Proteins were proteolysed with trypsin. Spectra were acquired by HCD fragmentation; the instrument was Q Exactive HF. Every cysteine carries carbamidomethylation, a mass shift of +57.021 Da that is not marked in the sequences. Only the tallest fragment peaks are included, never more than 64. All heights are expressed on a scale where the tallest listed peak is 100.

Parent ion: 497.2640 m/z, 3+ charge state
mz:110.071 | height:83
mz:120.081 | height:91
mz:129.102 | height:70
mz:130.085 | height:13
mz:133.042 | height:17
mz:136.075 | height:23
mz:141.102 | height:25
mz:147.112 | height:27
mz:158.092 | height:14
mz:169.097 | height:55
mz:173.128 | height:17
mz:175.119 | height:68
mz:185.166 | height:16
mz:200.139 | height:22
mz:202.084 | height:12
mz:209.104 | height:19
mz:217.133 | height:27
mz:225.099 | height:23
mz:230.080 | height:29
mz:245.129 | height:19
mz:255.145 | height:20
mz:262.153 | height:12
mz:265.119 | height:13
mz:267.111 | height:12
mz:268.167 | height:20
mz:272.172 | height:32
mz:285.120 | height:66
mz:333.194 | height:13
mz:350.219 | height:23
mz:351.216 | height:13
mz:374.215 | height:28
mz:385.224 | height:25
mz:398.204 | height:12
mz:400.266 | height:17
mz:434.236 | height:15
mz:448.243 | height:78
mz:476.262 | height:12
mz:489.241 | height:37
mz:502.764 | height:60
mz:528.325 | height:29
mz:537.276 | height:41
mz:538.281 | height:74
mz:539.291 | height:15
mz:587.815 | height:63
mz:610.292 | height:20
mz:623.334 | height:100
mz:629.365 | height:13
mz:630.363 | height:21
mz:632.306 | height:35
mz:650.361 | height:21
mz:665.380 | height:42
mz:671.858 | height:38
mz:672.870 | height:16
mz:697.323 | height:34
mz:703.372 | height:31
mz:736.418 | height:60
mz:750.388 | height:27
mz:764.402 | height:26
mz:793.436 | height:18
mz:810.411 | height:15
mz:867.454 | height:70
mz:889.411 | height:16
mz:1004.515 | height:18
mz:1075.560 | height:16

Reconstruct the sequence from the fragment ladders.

The precursor is at m/z 497.2640, its charge is 3+, and its neutral mass is 1488.770 Da.

y ions, from the C-terminus, starting at water plus a proton (19.018):
y1 175.119: +156.101 = R
y2 272.172: +97.053 = P
y3 400.266: +128.094 = K
y4 528.325: +128.059 = Q
y5 665.380: +137.055 = H
y6 736.418: +71.038 = A
y7 867.454: +131.036 = M
y8 1004.515: +137.061 = H
y9 1075.560: +71.045 = A
What remains between the final y ion and the whole peptide (MH+)? 414.22 = an unassigned stretch

b ions, from the N-terminus, starting at a proton (1.007):
b2 245.129: +244.122 = a gap that fits F + P, or L/I + M (order open)
b? 623.334: +378.205 = an unassigned stretch

Across the two ladders, b 245.129 to the complement of y 1075.560: 170.10 = a gap that fits A + V, or G + L/I (order open)

Result: <244.122><170.10>AHMAHQKPR, incomplete where a mass is shown.

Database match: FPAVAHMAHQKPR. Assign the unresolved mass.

FP weighs 244.121, for the gap of 244.122.
AV weighs 170.106, for the gap of 170.10.
Its calculated mass is 1488.777 Da, and the precursor gives 1488.770.

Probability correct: 0.99
Peaks accounted for: 623.334 b6+ | 120.081 immonium F | 110.071 immonium H | 448.243 y12+++ | 538.281 y9++ | 867.454 y7+ | 175.119 y1+ | 587.815 y10++ | 736.418 y6+ | 502.764 y8++ | 169.097 internal-PA | 665.380 y5+ | 671.858 y12++ | 272.172 y2+ | 528.325 y4+ | 217.133 a2+ | 141.102 internal-PA-CO | 255.145 y2-NH3+ | 268.167 internal-PAV | 209.104 internal-AH | 245.129 b2+ | 1004.515 y8+ | 400.266 y3+ | 1075.560 y9+ | 434.236 y7++ | 158.092 y1-NH3+ | 333.194 y5++ | 476.262 internal-PAVAH